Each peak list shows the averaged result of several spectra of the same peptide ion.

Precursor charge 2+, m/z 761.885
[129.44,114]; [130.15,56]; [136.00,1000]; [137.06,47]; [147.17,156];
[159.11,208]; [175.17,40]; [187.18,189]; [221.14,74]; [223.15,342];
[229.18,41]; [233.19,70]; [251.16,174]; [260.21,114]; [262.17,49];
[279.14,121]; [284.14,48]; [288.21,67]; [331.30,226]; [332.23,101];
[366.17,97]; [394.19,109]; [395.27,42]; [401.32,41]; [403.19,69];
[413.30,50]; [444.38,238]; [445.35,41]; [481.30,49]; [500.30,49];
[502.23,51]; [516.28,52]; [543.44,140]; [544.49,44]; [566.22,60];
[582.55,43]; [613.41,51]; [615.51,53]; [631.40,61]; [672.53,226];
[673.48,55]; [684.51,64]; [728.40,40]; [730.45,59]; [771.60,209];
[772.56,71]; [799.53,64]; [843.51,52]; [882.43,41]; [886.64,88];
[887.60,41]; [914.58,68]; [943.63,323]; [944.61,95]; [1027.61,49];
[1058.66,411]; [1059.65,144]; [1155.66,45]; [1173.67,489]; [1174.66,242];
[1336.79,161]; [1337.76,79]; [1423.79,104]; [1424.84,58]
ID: VSYDDGDVEVLALK (firm)
Modified residues: none; Elemental formula: C67H107N15O25; Calculated mass: 1521.7563 Da; Stretches of unproven order: none
Fragment matches: 136.00: Y immonium | 1173.67: y11+ | 1058.66: y10+ | 943.63: y9+ | 1174.66: y11+ isotope | 444.38: y4+ | 331.30: y3+ | 672.53: y6+ | 771.60: y7+ | 159.11: a2+ | 187.18: b2+ | 1336.79: y12+ | 147.17: y1+ | 1059.65: y10+ isotope | 543.44: y5+ | 260.21: y2+ | 1423.79: y13+ | 944.61: y9+ isotope | 886.64: y8+ | 1337.76: y12+ isotope | 772.56: y7+ isotope | 1424.84: y13+ isotope | 130.15: y1-NH3+ | 673.48: y6+ isotope | 1155.66: y11-H2O+ | 544.49: y5+ isotope | 445.35: y4+ isotope | 887.60: y8+ isotope

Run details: The sample under study is from Zea mays. Fragmentation = HCD. Fragments were measured at unit resolution, so match them within 0.5 m/z.